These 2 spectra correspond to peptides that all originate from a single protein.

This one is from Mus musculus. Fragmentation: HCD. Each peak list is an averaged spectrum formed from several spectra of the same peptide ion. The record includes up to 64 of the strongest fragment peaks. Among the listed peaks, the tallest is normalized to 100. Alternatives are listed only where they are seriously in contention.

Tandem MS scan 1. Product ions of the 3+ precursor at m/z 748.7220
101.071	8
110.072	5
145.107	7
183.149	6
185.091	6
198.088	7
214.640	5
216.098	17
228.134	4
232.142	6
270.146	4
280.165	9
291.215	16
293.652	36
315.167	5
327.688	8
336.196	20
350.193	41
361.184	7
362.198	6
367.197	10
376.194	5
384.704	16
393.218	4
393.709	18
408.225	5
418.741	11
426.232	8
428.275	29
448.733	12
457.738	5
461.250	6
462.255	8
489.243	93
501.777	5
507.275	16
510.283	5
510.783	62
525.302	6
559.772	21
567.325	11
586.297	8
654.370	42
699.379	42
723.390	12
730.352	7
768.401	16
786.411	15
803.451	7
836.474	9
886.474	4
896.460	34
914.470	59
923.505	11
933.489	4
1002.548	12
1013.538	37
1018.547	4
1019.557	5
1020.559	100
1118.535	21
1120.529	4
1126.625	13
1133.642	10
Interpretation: [+144.1021]-SEQPLSQVLPSLS[+79.9663]PEHK[+144.1021]
Estimated confidence: 0.99
Lower-ranked matches: nothing close
Peak annotations: 101.07 (Q immonium), 110.07 (H immonium), 145.11 (cleaved tag), 185.09 (internal PS), 198.09 (internal SQ-H2O), 214.64 (y2++), 216.10 (internal SQ), 228.13 (internal QV), 232.14 (b1), 291.22 (y1), 315.17 (internal SQV), 327.69 (y4++), 361.18 (b2), 362.20 (y5-H3PO4++), 418.74 (y6-H3PO4++), 426.23 (internal QPLS), 428.28 (y2), 461.25 (a3), 462.26 (y7-H3PO4++), 489.24 (b3), 510.78 (y8-H3PO4++), 525.30 (internal PLSQV), 559.77 (y8++), 567.33 (y9-H3PO4++), 586.30 (b4), 654.37 (y4), 699.38 (b5), 723.39 (y5-H3PO4), 768.40 (b6-H2O), 786.41 (b6), 836.47 (y6-H3PO4), 886.47 (a7), 896.46 (b7-H2O), 914.47 (b7), 923.51 (y7-H3PO4), 933.49 (y15-H2O++), 1013.54 (b8), 1020.56 (y8-H3PO4), 1118.54 (y8), 1126.63 (b9), 1133.64 (y9-H3PO4)

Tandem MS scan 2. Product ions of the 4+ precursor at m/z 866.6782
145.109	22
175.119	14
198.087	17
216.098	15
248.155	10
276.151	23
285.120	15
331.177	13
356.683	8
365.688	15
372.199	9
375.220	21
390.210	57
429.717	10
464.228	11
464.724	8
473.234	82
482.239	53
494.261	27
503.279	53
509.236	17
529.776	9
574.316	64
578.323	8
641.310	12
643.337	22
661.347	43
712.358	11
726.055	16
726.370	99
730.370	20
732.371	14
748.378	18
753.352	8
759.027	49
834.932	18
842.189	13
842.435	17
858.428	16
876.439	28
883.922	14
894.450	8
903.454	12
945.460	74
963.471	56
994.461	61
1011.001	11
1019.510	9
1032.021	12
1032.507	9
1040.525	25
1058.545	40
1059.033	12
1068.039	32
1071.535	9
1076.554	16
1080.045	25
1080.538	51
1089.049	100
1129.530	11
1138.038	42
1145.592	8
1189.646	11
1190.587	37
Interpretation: [+144.1021]-MVQASSQSLLPPAQDRPRS[+79.9663]PVPSAFSDQSR
Estimated confidence: 0.99
Lower-ranked matches: nothing close
Peak annotations: 145.11 (cleaved tag), 175.12 (y1), 198.09 (internal SQ-H2O), 216.10 (internal SQ), 248.16 (a1), 276.15 (b1), 372.20 (y3-H2O), 375.22 (b2), 390.21 (y3), 503.28 (b3), 509.24 (internal PPAQD), 574.32 (b4), 643.34 (b5-H2O), 661.35 (b5), 730.37 (b6-H2O), 748.38 (b6), 759.03 (y20+++), 834.93 (y15-H3PO4++), 842.19 (precursor-H3PO4++++), 842.44 (precursor-H3PO4++++ 13C), 858.43 (b7-H2O), 876.44 (b7), 883.92 (y15++), 945.46 (b8-H2O), 963.47 (b8), 994.46 (y9), 1040.53 (y19-H3PO4++), 1058.55 (b9-H2O), 1076.55 (b9), 1089.05 (y20-H3PO4++), 1129.53 (y20-NH3++), 1138.04 (y20++), 1145.59 (y21-H3PO4++), 1189.65 (b10), 1190.59 (y11)

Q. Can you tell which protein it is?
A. Serine/arginine repetitive matrix protein 2 (Srrm2, Q8BTI8).